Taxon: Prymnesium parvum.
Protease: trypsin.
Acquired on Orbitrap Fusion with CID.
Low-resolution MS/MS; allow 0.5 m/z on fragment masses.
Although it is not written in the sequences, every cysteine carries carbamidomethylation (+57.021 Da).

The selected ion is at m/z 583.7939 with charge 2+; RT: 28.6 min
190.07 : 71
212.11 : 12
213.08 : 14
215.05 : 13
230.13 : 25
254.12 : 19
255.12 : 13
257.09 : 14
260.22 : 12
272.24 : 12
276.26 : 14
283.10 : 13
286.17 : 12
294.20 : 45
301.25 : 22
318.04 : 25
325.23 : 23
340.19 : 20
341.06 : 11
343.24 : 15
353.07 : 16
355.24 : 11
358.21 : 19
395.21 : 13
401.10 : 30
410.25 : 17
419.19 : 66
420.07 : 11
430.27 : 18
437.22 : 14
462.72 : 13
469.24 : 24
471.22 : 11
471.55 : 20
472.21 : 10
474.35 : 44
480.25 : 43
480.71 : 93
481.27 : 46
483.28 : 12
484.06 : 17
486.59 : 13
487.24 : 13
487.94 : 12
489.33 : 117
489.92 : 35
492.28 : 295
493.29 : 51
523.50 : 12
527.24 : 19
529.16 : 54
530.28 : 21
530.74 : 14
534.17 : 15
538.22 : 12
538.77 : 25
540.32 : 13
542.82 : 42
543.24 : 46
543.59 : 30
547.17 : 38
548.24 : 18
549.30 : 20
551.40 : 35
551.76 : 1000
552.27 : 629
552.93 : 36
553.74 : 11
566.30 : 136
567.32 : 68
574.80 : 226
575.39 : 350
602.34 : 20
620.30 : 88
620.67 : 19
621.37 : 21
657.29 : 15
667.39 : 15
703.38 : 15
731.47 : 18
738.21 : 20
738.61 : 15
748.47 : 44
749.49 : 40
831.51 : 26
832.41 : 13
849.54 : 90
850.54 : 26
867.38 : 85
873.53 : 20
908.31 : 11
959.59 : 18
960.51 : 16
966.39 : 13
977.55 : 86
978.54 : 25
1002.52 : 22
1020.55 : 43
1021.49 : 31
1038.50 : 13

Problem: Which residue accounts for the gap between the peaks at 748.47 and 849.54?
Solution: With a residue mass of 101.05, threonine (T) matches the gap of 101.07.

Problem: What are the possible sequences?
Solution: [Acetyl]-M[Oxidation]QTQKPTFK - 99%

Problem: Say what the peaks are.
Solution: y2 at 294.20, y4 at 492.28, y5 at 620.30, y6 at 748.47, y7 at 849.54, y8 at 977.55, y8^2 at 489.33, b1 at 190.07, b2 at 318.04, b3 at 419.19, b4 at 547.17, b7 at 873.53, b8 at 1020.55, y4-H2O at 474.35, y7-H2O at 831.51, b2-NH3 at 301.25, b3-H2O at 401.10, b4-H2O at 529.16, b8-H2O at 1002.52, precursor-H2O^2 at 574.80, b3 M+1 at 420.07, y4 M+1 at 493.29, b4 M+1 at 548.24, y7-H2O M+1 at 832.41, y7 M+1 at 850.54, y8 M+1 at 978.54, b8 M+1 at 1021.49